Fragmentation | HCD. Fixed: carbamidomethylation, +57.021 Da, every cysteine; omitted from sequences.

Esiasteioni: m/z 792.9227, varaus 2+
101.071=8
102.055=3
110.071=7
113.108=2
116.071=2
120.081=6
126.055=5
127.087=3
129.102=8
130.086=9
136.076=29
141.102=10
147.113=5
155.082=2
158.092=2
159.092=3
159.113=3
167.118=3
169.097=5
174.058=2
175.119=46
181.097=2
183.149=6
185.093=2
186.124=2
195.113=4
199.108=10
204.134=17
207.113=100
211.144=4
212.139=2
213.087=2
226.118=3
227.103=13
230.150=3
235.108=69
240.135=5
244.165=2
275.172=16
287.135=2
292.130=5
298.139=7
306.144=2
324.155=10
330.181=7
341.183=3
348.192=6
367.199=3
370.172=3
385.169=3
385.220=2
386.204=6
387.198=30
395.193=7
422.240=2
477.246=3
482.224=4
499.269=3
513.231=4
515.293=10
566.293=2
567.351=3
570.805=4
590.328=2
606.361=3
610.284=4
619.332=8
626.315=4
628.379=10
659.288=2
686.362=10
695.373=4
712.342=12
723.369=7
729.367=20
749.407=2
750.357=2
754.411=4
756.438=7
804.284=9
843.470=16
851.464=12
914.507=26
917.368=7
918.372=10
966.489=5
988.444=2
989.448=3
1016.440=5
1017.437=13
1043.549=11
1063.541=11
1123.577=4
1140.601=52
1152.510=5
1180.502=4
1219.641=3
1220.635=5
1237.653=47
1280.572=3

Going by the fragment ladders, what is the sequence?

The precursor appears at m/z 792.9227 with charge 2+; its neutral mass is 1583.831 Da.

The y-ion series, read from the C-terminus, with a start of 19.018 (water plus a proton):
y1 175.119: +156.101 = R
y3 387.198: +212.079 = possibly D + P
y4 515.293: +128.095 = K
y5 628.379: +113.086 = L/I
y6 756.438: +128.059 = Q
y7 843.470: +87.032 = S
y8 914.507: +71.037 = A
y9 1043.549: +129.042 = E
y10 1140.601: +97.052 = P
y11 1237.653: +97.052 = P
Delta (MH+ - last y): 347.19 = an unread stretch

The b series is read from the N-terminus and starts from a proton (1.007):
b2 235.108: +234.101 = possibly A + Y, or F + S, or H + P
b3 348.192: +113.084 = L/I

These singly charged ions give only part of the sequence: [gap 234.101]LPPEASQLK[gap 212.079]R. Any L could be I.

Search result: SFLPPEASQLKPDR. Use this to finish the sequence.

234.101 = SF (calculated 234.100)
212.079 = PD (calculated 212.080)
Whole peptide: calculated 1583.831 Da, measured 1583.831.

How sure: 0.99
Ions assigned: {"101.071": "Imm-Q", "102.055": "Imm-E", "120.081": "Imm-F", "158.092": "y1-NH3", "167.118": "internal PP-CO", "175.119": "y1", "183.149": "internal LP-CO", "185.093": "internal PD-CO", "195.113": "internal PP", "199.108": "internal PE-CO", "207.113": "a2", "211.144": "internal LP", "213.087": "internal PD", "227.103": "internal PE", "235.108": "b2", "287.135": "internal ASQ", "298.139": "internal PEA", "306.144": "internal PPE-H2O", "324.155": "internal PPE", "330.181": "b3-H2O", "341.183": "internal KPD", "348.192": "b3", "370.172": "y3-NH3", "387.198": "y3", "395.193": "internal PPEA", "422.240": "y7 2+", "482.224": "internal PPEAS", "513.231": "internal PEASQ", "515.293": "y4", "570.805": "y10 2+", "610.284": "internal PPEASQ", "619.332": "y11 2+", "626.315": "internal PEASQL", "628.379": "y5", "749.407": "y13 2+", "756.438": "y6", "843.470": "y7", "914.507": "y8", "1043.549": "y9", "1123.577": "y10-NH3", "1140.601": "y10", "1219.641": "y11-H2O", "1220.635": "y11-NH3", "1237.653": "y11"}